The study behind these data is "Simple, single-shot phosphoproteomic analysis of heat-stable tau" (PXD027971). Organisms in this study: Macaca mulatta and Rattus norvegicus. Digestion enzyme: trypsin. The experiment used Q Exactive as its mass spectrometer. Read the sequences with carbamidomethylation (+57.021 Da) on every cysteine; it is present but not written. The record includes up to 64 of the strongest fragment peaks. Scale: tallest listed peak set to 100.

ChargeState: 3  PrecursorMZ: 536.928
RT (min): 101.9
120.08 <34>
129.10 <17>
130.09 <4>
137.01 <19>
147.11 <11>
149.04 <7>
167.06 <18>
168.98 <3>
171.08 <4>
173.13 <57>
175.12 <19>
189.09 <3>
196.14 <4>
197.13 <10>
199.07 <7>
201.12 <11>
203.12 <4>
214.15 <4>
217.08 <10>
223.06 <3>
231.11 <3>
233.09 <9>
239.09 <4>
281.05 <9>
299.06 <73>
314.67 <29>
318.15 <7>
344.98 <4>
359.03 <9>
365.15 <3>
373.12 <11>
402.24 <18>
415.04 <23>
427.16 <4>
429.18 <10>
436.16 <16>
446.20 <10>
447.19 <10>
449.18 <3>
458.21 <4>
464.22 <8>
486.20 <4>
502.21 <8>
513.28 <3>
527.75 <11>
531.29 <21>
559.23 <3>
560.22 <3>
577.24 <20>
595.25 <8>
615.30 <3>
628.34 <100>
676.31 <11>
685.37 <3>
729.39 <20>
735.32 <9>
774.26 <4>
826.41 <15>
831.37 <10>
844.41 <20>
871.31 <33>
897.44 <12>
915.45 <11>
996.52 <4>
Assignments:
  175.12 y1
  402.24 y3
  531.29 y4
  628.34 y5
  314.67 y5^2
  729.39 y6
  844.41 y7
  915.45 y8
  464.22 b4
  595.25 b5
  513.28 y4-H2O
  826.41 y7-H2O
  897.44 y8-H2O
  996.52 y9-H2O
  615.30 y11-NH3^2
  199.07 b2-NH3
  446.20 b4-H2O
  447.19 b4-NH3
  577.24 b5-H2O
  676.31 b6-H2O
  189.09 internal-DT-CO
  203.12 internal-MV-CO
  217.08 internal-DT
  231.11 internal-MV
  233.09 internal-TM
  120.08 Imm-F
Rank 1: QSFTMVADTPENLR, probability 0.99
Mods: none | Calculated mass: 1607.7614 Da | Explained intensity: 48% | Bonds covered: 9 of 13 | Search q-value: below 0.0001 | Precursor neutral mass: 1607.762 Da | Order not shown by the fragments: Q1-T4, N12-L13